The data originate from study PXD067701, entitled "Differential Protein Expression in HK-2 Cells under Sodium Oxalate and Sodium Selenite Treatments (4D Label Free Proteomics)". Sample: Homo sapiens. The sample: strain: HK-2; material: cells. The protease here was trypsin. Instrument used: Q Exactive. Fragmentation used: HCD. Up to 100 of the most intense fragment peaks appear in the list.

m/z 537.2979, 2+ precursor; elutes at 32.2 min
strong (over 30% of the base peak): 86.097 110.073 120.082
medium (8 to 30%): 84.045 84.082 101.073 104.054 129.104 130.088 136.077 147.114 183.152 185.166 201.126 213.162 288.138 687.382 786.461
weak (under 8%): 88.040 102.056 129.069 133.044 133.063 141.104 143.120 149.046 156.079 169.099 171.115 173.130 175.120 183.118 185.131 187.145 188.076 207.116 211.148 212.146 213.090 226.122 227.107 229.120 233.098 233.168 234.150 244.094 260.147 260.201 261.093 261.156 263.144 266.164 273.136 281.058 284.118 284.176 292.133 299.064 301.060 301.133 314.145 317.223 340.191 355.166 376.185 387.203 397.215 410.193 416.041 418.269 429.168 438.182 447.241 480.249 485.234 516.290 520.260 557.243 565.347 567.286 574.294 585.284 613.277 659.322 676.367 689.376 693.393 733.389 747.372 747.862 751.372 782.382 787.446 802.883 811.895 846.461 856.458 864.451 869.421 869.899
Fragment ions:
- imm L/I, 86.097
- b2, 288.138
- y7, 687.382
- y8, 786.461
- y6, 574.294
- y1, 175.120
- b3, 387.203
Peptide candidates: {"TWVIGTGSPR": "unlikely"}